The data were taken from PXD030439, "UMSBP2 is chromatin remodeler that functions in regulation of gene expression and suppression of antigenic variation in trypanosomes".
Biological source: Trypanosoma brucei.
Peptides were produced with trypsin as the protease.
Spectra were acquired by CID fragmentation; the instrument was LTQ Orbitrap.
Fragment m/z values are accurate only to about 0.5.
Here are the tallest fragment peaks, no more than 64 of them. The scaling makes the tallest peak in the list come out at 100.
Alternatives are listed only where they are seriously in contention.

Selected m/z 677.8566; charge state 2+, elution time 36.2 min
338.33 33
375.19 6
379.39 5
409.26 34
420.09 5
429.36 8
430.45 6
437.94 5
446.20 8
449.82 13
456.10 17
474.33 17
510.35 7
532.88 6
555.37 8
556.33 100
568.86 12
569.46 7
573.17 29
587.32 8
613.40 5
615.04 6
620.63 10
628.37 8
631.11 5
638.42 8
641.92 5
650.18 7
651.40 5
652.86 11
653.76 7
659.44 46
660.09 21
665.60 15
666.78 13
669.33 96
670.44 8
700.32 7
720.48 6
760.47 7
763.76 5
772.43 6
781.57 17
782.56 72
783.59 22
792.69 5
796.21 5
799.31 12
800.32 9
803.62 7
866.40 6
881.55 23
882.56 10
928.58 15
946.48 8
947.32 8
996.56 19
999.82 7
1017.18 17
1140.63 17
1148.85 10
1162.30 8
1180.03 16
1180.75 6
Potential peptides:
* VDGSDVILFAYR, 99%
Molecular formula: C62H95N15O19; Explained intensity: 50%; Bonds covered: 9 of 11; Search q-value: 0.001; From protein: Trans sialidase, putative (Tb05.29K2.440, Q57VW9); Protein positions: 347-358; Order not shown by the fragments: G3-S4
Ions assigned:
338.33 33 y2
375.19 6 unassigned
379.39 5 unassigned
409.26 34 y3
420.09 5 unassigned
429.36 8 unassigned
430.45 6 unassigned
437.94 5 unassigned
446.20 8 a5
449.82 13 unassigned
456.10 17 b5-H2O
474.33 17 b5
510.35 7 unassigned
532.88 6 unassigned
555.37 8 b6-H2O
556.33 100 y4
568.86 12 unassigned
569.46 7 unassigned
573.17 29 b6
587.32 8 unassigned
613.40 5 unassigned
615.04 6 unassigned
620.63 10 unassigned
628.37 8 y11(2+)
631.11 5 unassigned
638.42 8 unassigned
641.92 5 unassigned
650.18 7 unassigned
651.40 5 unassigned
652.86 11 unassigned
653.76 7 unassigned
659.44 46 unassigned
660.09 21 unassigned
665.60 15 unassigned
666.78 13 unassigned
669.33 96 unassigned
670.44 8 unassigned
700.32 7 unassigned
720.48 6 unassigned
760.47 7 unassigned
763.76 5 unassigned
772.43 6 unassigned
781.57 17 b8-H2O
782.56 72 y6
783.59 22 y6+i
792.69 5 unassigned
796.21 5 unassigned
799.31 12 b8
800.32 9 unassigned
803.62 7 unassigned
866.40 6 unassigned
881.55 23 y7
882.56 10 y7+i
928.58 15 b9-H2O
946.48 8 b9
947.32 8 unassigned
996.56 19 y8
999.82 7 unassigned
1017.18 17 unassigned
1140.63 17 y10
1148.85 10 unassigned
1162.30 8 unassigned
1180.03 16 unassigned
1180.75 6 b11